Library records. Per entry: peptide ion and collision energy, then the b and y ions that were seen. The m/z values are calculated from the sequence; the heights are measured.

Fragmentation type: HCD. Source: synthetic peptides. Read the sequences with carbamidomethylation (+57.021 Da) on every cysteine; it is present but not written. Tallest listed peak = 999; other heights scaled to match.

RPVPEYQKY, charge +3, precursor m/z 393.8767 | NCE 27
182.081	280	y1
254.161	450	b2
310.176	290	y2
353.230	999	b3
414.200	110	y6++
438.235	70	y3
579.325	260	b5
601.298	190	y4
730.341	90	y5
827.393	90	y6

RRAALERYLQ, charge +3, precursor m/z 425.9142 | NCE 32
147.076	999	y1
157.108	285	b2++
192.627	57	b3++
228.146	114	b4++
260.160	143	y2
284.688	143	b5++
349.209	400	b6++
427.259	171	b7++
508.791	143	b8++
565.333	228	b9++
579.325	171	y4
697.410	86	b6
708.367	314	y5
821.452	143	y6
892.489	143	y7
963.526	171	y8

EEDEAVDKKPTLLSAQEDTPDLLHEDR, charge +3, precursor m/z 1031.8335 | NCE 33
175.119	548	y1
259.092	97	b2
290.146	258	y2
374.119	193	b3
419.188	161	y3
497.751	161	y8++
503.162	97	b4
574.199	258	b5
669.331	258	y5
673.268	129	b6
782.416	644	y6
897.442	129	y7
994.495	999	y8
1044.484	97	b9
1095.543	548	y9
1210.570	354	y10
1339.612	387	y11
1467.671	129	y12
1538.708	161	y13
1625.740	129	y14
1738.824	97	y15

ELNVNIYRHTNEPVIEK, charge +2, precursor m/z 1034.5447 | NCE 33
147.113	289	y1
243.134	315	b2
276.155	394	y2
357.177	683	b3
389.239	526	y3
570.288	210	b5
585.361	762	y5
677.847	315	b11++
742.368	999	b12++
790.894	762	b13++
840.429	815	b14++
896.971	263	b15++
961.492	289	b16++
1139.596	158	b9
1222.654	184	y10
1385.717	184	y11
1483.729	789	b12
1679.850	131	b14

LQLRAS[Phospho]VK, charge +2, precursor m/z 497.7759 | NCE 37
147.113	999	y1
242.150	599	b2
246.181	160	y2
511.335	200	b4
582.372	70	b5
753.402	80	y6

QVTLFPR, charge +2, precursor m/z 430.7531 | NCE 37
175.119	509	y1
228.134	50	b2
272.172	539	y2
329.182	10	b3
419.240	649	y3
532.324	390	y4
589.334	120	b5
633.372	999	y5
732.440	80	y6

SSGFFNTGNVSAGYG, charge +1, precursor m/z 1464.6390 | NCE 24
741.320	110	b7
825.374	240	y9
912.385	250	b9
939.417	230	y10
1011.453	999	b10
1086.485	130	y11
1098.485	330	b11
1169.522	420	b12
1226.544	250	b13
1290.575	100	y13
1389.607	440	b14

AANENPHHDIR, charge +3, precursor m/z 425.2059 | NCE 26
143.081	270	b2
175.119	130	y1
288.203	859	y2
339.178	140	y5++
387.704	190	y6++
403.230	50	y3
444.725	140	y7++
509.247	150	y8++
540.289	200	y4
566.268	999	y9++
601.787	440	y10++
677.348	50	y5
774.401	300	y6
888.443	40	y7

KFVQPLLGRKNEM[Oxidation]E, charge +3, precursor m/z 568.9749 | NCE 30
148.060	138	y1
276.171	138	b2
295.096	138	y2
375.239	34	b3
496.745	34	y8++
503.298	207	b4
584.372	34	b10++
600.350	69	b5
601.814	964	y10++
665.843	241	y11++
705.914	103	b12++
713.434	69	b6
715.377	792	y12++
788.911	999	y13++
879.399	138	y7
992.483	103	y8
1202.620	275	y10

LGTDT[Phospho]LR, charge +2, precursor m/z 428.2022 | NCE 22
171.113	300	b2
175.119	100	y1
272.160	50	b3
288.203	160	y2
343.149	190	y5++
371.660	50	y6++
387.187	50	b4
469.217	50	y3
584.244	150	y4
685.292	450	y5
742.313	999	y6

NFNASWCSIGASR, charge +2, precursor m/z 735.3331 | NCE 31
175.119	260	y1
262.119	669	b2
262.151	140	y2
333.188	60	y3
376.162	310	b3
390.210	440	y4
447.199	150	b4
503.294	160	y5
590.326	380	y6
750.356	819	y7
936.436	729	y8
1023.468	999	y9
1094.505	589	y10
1208.548	789	y11